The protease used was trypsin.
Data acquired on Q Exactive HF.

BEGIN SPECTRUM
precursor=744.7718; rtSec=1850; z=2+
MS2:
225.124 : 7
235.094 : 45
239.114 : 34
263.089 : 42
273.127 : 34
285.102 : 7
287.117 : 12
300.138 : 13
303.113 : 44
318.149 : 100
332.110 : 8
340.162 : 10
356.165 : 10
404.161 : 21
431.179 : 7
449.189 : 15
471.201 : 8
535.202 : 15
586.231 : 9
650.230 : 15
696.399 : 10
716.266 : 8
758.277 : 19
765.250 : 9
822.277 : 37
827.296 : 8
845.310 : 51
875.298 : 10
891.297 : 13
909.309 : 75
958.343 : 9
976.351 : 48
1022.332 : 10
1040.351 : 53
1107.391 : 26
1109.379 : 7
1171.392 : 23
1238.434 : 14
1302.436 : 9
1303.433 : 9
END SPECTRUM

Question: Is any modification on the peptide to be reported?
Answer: Yes. The peptide carries the following: oxidation on M13.

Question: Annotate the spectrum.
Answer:
303.113 → y2+ +HM[Oxidation]
404.161 → y3+ +T
535.202 → y4+ +M
650.230 → y5+ +D
765.250 → y6+ +D
822.277 → y7+ +G
909.309 → y8+ +S
1040.351 → y9+ +M
1171.392 → y10+ +M
1302.436 → y11+ +M
318.149 → b3+ +SVM
449.189 → b4+ +M
239.114 → y2-CH4SO+
285.102 → y2-H2O+
340.162 → y3-CH4SO+
471.201 → y4-CH4SO+
586.231 → y5-CH4SO+
758.277 → y7-CH4SO+
845.310 → y8-CH4SO+
891.297 → y8-H2O+
976.351 → y9-CH4SO+
1022.332 → y9-H2O+
1107.391 → y10-CH4SO+
1238.434 → y11-CH4SO+
300.138 → b3-H2O+
431.179 → b4-H2O+
235.094 → MM-CO internal
263.089 → MM internal
1303.433 → y11+ isotope

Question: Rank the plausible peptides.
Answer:
- SVMMMSGDDMTHM[Oxidation] (confidence 0.98)

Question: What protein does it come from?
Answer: Basic juvenile hormone-suppressible protein 1 (LOC113509921, A0A6J1WF64), residues 740 to 752; number of other genes with the same peptide: 1.